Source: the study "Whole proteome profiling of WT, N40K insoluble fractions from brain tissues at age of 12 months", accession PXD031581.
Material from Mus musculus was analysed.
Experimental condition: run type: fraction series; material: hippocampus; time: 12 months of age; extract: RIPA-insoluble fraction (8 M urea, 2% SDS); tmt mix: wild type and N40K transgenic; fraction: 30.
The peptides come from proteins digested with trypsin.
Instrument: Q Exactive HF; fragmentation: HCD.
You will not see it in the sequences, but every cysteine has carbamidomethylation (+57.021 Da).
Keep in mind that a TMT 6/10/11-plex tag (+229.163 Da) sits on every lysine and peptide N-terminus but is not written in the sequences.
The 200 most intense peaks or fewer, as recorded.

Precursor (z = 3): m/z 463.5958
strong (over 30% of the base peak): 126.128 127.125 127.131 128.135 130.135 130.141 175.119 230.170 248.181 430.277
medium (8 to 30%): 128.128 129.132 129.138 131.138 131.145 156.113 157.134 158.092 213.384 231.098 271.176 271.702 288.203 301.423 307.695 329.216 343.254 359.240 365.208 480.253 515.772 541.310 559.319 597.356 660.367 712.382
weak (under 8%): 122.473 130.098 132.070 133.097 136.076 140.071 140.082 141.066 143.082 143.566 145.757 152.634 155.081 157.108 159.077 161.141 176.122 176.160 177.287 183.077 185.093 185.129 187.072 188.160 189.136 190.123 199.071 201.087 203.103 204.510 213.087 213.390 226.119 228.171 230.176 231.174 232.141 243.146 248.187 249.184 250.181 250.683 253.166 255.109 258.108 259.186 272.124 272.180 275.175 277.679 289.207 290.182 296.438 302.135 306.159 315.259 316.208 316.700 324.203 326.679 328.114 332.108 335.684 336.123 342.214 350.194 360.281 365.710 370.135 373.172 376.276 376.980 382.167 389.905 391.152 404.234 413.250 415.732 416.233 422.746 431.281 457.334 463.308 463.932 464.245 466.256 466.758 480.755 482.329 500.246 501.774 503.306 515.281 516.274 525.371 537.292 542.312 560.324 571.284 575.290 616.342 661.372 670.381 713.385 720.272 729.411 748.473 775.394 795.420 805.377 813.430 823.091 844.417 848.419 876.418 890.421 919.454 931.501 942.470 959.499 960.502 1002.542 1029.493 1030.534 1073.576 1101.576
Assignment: LRDDTEAAIR 99%
Formula: C55[13C]4H102N17[15N]O20
Calculated monoisotopic mass: 1387.7622 Da
Error: +2.4 ppm
Matched intensity: 78%
Cleavages seen: 9 of 9
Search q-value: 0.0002
Observed mass: 1387.766 Da
Peaks accounted for: tag reporter 126.128, tag reporter 127.125, tag reporter 127.131, tag reporter 128.128, tag reporter 128.135, tag reporter 129.132, tag reporter 129.138, tag reporter 130.135, tag reporter 130.141, tag reporter 131.138, tag reporter 131.145, int AA 143.082, y1-H2O 157.108, int AI-CO 157.134, y1-NH3 158.092, y1 175.119, y1 iso1 176.122, int EA-H2O 183.077, int AI 185.129, int EA 201.087, int TE-CO 203.103, int TE-H2O 213.087, cleaved tag 230.170, int TE 231.098, cleaved tag iso1 231.174, b2++ 250.181, b2++ iso1 250.683, y2-NH3 271.176, int EAA 272.124, y2-NH3 iso1 272.180, y2 288.203, y2 iso1 289.207, int TEA 302.135, b3++ 307.695, a1 315.259, int DDT 332.108, y3-NH3 342.214, b1 343.254, y3 359.240, b4++ 365.208, b4++ iso1 365.710, int TEAA 373.172, y4-NH3 413.250, b5++ 415.732, b5++ iso1 416.233, y4 430.277, y4 iso1 431.281, b6++ 480.253, b6++ iso1 480.755, b2-NH3 482.329, b7++ 515.772, b7++ iso1 516.274, y5-H2O 541.310, y5-H2O iso1 542.312, y5 559.319, y5 iso1 560.324, b3-NH3 597.356, y6 660.367, y6 iso1 661.372, b4-NH3 712.382, b4-NH3 iso1 713.385, b4 729.411, y7 775.394, b5-NH3 813.430, y8 890.421, a6 931.501, b6-NH3 942.470, b6 959.499, b6 iso1 960.502, a7 1002.542, y9-NH3 1029.493, b7 1030.534, a8 1073.576, b8 1101.576